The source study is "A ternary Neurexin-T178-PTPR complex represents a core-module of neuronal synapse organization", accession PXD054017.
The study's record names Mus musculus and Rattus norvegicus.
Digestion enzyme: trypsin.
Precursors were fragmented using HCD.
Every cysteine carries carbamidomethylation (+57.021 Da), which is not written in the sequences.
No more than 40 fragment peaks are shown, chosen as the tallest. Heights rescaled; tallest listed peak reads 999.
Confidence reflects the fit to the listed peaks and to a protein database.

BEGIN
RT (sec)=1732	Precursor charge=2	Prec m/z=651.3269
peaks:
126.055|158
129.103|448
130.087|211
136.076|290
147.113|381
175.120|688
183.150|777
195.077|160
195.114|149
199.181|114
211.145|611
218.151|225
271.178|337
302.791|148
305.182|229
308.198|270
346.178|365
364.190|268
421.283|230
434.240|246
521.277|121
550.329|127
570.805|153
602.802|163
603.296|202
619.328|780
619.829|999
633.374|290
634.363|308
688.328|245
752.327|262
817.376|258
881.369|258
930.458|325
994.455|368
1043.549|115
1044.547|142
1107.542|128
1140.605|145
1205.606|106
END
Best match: PPIIEGNM(ox)ESAK (prob. 0.99)
Mods: oxidation on M8; Elemental formula: C55H92N14O20S; Calculated mass: 1300.6333 Da; Bond coverage: 8 of 11; Measured neutral mass: 1300.639 Da; Termini: one end was not made by the enzyme
Fragment annotation: 129.10: y1-H2O, 130.09: y1-NH3, 147.11: y1, 195.11: b2, 218.15: y2, 305.18: y3, 308.20: b3, 421.28: b4, 550.33: b5, 570.81: y11-CH4SO(2+), 602.80: y11(2+), 619.33: parent-CH4SO(2+), 619.83: parent-CH4SO(2+) M+1, 688.33: y7-CH4SO, 752.33: y7, 817.38: y8-CH4SO, 881.37: y8, 930.46: y9-CH4SO, 994.46: y9, 1107.54: y10